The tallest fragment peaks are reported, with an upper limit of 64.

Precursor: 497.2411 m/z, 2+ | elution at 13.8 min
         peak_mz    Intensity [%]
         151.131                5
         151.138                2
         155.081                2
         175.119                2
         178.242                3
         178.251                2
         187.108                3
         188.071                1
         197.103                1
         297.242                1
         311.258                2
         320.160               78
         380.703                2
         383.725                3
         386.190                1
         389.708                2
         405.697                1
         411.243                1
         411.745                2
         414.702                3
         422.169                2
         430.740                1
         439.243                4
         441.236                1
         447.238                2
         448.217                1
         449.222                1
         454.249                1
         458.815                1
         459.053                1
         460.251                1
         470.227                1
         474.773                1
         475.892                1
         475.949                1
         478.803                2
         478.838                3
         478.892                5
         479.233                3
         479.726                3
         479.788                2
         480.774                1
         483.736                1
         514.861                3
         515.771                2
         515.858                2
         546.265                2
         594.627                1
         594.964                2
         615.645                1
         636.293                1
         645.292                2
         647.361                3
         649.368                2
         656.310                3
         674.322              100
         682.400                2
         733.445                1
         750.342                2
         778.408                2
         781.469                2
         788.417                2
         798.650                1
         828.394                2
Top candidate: SRSNTQPGF, probability 0.99
Modifications: none; Molecular formula: C41H64N14O15; Mass error: +0.1 ppm; Bonds covered: 5 of 8; Precursor neutral mass: 992.468 Da; Residues the ladder does not order: S1-R2, S3-T5
Peak identities:
m/z 674.322: b_6+
m/z 320.160: y_3+
m/z 656.310: b_6-H2O+
m/z 414.702: b_8++
m/z 828.394: b_8+
m/z 750.342: y_7+
m/z 546.265: b_5+
m/z 155.081: internal-PG
m/z 405.697: b_8-H2O++
m/z 448.217: y_4+
m/z 386.190: b_7++

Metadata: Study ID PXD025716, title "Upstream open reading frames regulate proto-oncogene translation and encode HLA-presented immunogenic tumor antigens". Taxonomy: Homo sapiens. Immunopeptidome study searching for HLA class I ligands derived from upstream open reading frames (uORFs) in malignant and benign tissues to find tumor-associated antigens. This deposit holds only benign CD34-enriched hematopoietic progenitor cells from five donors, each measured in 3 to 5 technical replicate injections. Experimental condition: material: CD34-enriched hematopoietic progenitor cells from mobilized blood; clinical group: benign (no hematological malignancy); extract: HLA class I peptides (W6/32 immunoaffinity); method: nano-LC-MS/MS, Orbitrap Fusion Lumos, CID, positive. No enzymatic digestion preceded the measurement of these peptides. Fragmentation: CID.